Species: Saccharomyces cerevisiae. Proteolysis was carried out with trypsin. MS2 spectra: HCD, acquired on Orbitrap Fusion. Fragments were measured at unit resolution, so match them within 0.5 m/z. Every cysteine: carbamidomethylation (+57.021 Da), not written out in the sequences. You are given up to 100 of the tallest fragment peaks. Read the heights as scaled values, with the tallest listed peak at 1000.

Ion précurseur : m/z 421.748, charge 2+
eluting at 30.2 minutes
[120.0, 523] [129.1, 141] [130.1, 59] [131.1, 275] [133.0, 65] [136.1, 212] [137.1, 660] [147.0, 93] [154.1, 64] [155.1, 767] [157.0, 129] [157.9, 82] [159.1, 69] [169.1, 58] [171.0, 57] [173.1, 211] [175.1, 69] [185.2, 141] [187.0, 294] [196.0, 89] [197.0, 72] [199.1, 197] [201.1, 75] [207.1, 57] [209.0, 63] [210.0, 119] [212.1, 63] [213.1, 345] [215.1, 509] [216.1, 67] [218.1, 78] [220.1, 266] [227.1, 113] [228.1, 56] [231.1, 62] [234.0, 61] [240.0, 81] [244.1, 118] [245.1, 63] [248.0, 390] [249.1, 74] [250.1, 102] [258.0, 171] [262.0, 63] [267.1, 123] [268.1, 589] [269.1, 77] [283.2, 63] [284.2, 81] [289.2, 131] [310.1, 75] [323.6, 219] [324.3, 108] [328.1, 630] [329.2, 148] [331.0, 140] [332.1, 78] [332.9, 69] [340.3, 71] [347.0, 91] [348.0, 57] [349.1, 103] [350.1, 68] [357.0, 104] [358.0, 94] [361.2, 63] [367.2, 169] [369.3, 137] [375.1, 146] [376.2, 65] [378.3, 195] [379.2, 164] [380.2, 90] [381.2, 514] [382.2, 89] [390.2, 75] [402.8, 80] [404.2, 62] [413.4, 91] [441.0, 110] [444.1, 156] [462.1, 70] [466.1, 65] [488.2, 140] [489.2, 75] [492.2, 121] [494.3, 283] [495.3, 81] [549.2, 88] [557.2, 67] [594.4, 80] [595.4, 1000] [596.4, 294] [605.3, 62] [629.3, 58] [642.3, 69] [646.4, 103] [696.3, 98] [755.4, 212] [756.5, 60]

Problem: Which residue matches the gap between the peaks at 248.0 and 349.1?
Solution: That is a gap of 101.1, so it matches threonine (T) (residue mass 101.0).

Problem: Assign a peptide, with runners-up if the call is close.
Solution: SCTILIK[+8.0142] 0.99

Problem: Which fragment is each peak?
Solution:
* 155.1 = y1
* 268.1 = y2
* 381.2 = y3
* 494.3 = y4
* 595.4 = y5
* 755.4 = y6
* 378.3 = y6^2
* 248.0 = b2
* 349.1 = b3
* 462.1 = b4
* 137.1 = y1-18
* 331.0 = b3-18
* 444.1 = b4-18
* 557.2 = b5-18
* 220.1 = a2
* 382.2 = y3 isotope
* 495.3 = y4 isotope
* 596.4 = y5 isotope
* 756.5 = y6 isotope

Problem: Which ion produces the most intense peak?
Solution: Peak at m/z 595.4, assigned y5: the last 5 residues (TILIK), charge 1+.

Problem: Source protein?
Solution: T-complex protein 1 subunit zeta (CCT6, P39079), residues 375 to 381.

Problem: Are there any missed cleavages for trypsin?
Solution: Missed sites: 0.

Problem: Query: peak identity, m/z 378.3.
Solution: mz=378.3; ion=y6^2; description=the last 6 residues (CTILIK), charge 2+